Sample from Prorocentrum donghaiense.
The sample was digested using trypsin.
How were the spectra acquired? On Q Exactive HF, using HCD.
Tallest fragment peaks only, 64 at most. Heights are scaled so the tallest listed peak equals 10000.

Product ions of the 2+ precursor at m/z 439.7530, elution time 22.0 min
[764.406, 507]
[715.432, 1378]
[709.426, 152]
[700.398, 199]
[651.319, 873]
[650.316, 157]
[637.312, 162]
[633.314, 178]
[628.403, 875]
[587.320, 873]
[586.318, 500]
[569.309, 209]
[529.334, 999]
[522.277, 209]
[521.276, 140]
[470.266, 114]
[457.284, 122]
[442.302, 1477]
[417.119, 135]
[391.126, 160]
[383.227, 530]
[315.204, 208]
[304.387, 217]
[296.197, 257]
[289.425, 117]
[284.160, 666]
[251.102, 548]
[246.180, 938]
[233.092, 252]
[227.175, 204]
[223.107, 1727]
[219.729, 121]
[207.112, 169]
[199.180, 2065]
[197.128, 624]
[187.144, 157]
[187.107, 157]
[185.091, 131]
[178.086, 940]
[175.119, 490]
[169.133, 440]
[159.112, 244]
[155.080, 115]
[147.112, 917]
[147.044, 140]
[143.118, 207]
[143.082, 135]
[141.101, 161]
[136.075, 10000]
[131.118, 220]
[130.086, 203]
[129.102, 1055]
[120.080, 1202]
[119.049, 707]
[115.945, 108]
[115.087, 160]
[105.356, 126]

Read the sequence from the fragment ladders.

Precursor neutral mass is 877.491 Da (m/z 439.7530, charge state 2+).

y ladder, starting at 19.018 for water plus a proton, read from the C-terminus:
y1 147.112: +128.094 = K
y2 246.180: +99.068 = V
y4 442.302: +196.122 = tentatively P + V, order unknown
y5 529.334: +87.032 = S
y6 628.403: +99.069 = V
y7 715.432: +87.029 = S
End of the y ladder to MH+: 163.07 = Y

Reading, N- to C-terminus: YSVS<196.122>VK (unresolved stretches are given as masses).

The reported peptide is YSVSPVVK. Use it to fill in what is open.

196.122 Da is PV, whose residues add up to 196.121.
The whole peptide comes to 877.491 Da, against 877.491 measured.

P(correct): 99%
Interpreted peaks:
129.102 → y1-H2O
130.086 → y1-NH3
136.075 → imm(Y)
147.112 → y1
159.112 → SV-CO internal
169.133 → PV-CO internal
185.091 → SP internal
187.107 → SV internal
197.128 → PV internal
223.107 → a2
233.092 → b2-H2O
246.180 → y2
251.102 → b2
284.160 → VSP internal
296.197 → PVV internal
383.227 → VSPV internal
442.302 → y4
529.334 → y5
628.403 → y6
715.432 → y7